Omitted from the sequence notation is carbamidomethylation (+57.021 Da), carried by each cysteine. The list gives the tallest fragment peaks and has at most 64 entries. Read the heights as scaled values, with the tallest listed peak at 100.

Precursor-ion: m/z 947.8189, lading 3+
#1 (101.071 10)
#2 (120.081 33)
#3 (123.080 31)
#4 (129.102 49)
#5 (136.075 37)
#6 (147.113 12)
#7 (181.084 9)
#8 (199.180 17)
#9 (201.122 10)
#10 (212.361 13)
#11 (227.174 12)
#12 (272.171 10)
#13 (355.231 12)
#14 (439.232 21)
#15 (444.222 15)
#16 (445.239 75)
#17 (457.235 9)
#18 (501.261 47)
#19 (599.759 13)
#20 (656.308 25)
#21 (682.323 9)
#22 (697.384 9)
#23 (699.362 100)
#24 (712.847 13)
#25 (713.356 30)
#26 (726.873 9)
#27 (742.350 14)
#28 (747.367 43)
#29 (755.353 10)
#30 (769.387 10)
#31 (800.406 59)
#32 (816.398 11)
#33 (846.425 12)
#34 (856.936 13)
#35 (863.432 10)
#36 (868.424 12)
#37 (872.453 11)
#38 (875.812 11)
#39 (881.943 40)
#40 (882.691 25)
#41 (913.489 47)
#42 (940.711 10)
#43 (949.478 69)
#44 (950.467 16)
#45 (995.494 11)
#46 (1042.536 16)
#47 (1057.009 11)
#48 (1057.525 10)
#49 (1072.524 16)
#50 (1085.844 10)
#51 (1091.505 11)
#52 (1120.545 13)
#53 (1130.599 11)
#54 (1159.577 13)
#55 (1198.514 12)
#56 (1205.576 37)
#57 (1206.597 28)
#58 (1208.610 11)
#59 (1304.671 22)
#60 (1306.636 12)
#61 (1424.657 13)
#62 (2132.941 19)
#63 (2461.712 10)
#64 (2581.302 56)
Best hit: SKPEDLPSDNDILIVYELTPTPEQK
Est. probability: 90%
Chemical formula: C126H201N29O45
Theoretical neutral mass: 2840.4331 Da
Mass error: +0.6 ppm
Share of listed intensity explained: 39%
Bond coverage: 12 of 24
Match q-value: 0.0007
Protein's organism: Mus musculus
Observed mass: 2840.435 Da
Residues whose order the peaks leave open: S1-D11, P22-Q24
Fragment matches: {"immonium Q": 101.07, "y1-H2O": 129.10, "immonium Y": 136.08, "y1": 147.11, "y4": 501.26, "b11^2": 599.76, "b12^2": 656.31, "y6-NH3": 682.32, "y6": 699.36, "b13^2": 712.85, "b14^2": 769.39, "y7": 800.41, "y8": 913.49, "y9": 1042.54, "b20^2": 1120.55, "b11": 1198.51, "y10": 1205.58, "y11": 1304.67, "b13": 1424.66}

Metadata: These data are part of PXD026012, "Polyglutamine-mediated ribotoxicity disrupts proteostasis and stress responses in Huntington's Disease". The study covers Homo sapiens and Mus musculus. The study asks how polyglutamine-expanded huntingtin disrupts translation, leading to ribosome pausing, collisions and eIF5A depletion in Huntington's disease models. Proteomics was done on isolated polysomes, including RNase-digested polysomes, and on detergent-resistant aggregate fractions from HD mouse brain and cultured cells. Digested with trypsin. Fragment peaks have been charge-reduced to 1+ wherever their charge could be determined.